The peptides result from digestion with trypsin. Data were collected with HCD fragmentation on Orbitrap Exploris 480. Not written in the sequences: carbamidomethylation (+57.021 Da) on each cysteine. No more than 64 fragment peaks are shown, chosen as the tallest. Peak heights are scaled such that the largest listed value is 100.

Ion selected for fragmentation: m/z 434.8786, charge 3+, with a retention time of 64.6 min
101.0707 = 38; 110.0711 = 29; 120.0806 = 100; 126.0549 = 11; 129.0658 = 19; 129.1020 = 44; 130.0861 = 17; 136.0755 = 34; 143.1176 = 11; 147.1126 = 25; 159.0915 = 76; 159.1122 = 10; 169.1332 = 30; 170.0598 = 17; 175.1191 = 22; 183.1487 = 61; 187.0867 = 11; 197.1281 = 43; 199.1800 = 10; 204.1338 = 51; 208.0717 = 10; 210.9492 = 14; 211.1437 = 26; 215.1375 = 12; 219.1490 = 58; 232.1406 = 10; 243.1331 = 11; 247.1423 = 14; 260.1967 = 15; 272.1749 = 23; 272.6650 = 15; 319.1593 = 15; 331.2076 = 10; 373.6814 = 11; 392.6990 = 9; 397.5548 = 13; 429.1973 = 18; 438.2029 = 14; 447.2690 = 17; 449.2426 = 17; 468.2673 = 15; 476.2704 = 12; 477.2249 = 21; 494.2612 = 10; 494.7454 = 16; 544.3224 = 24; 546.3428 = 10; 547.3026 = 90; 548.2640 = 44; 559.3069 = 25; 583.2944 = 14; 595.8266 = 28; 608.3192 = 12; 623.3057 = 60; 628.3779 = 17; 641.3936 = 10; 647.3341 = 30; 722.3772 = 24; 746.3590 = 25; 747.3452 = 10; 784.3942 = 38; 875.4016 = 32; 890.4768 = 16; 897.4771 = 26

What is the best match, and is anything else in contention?
GAWIEYDHVGR (99%)

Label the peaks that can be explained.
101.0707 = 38 a2; 110.0711 = 29 Imm-H; 120.0806 = 100 ?; 126.0549 = 11 ?; 129.0658 = 19 b2; 129.1020 = 44 ?; 130.0861 = 17 ?; 136.0755 = 34 Imm-Y; 143.1176 = 11 ?; 147.1126 = 25 ?; 159.0915 = 76 Imm-W; 159.1122 = 10 ?; 169.1332 = 30 ?; 170.0598 = 17 ?; 175.1191 = 22 y1; 183.1487 = 61 ?; 187.0867 = 11 ?; 197.1281 = 43 ?; 199.1800 = 10 ?; 204.1338 = 51 ?; 208.0717 = 10 ?; 210.9492 = 14 ?; 211.1437 = 26 ?; 215.1375 = 12 ?; 219.1490 = 58 ?; 232.1406 = 10 y2; 243.1331 = 11 ?; 247.1423 = 14 ?; 260.1967 = 15 ?; 272.1749 = 23 ?; 272.6650 = 15 ?; 319.1593 = 15 ?; 331.2076 = 10 y3; 373.6814 = 11 y6 2+; 392.6990 = 9 ?; 397.5548 = 13 ?; 429.1973 = 18 ?; 438.2029 = 14 y7 2+; 447.2690 = 17 ?; 449.2426 = 17 ?; 468.2673 = 15 y4; 476.2704 = 12 ?; 477.2249 = 21 ?; 494.2612 = 10 ?; 494.7454 = 16 y8 2+; 544.3224 = 24 ?; 546.3428 = 10 ?; 547.3026 = 90 ?; 548.2640 = 44 ?; 559.3069 = 25 ?; 583.2944 = 14 y5; 595.8266 = 28 ?; 608.3192 = 12 ?; 623.3057 = 60 y10 2+; 628.3779 = 17 ?; 641.3936 = 10 ?; 647.3341 = 30 ?; 722.3772 = 24 ?; 746.3590 = 25 y6; 747.3452 = 10 ?; 784.3942 = 38 ?; 875.4016 = 32 y7; 890.4768 = 16 ?; 897.4771 = 26 ?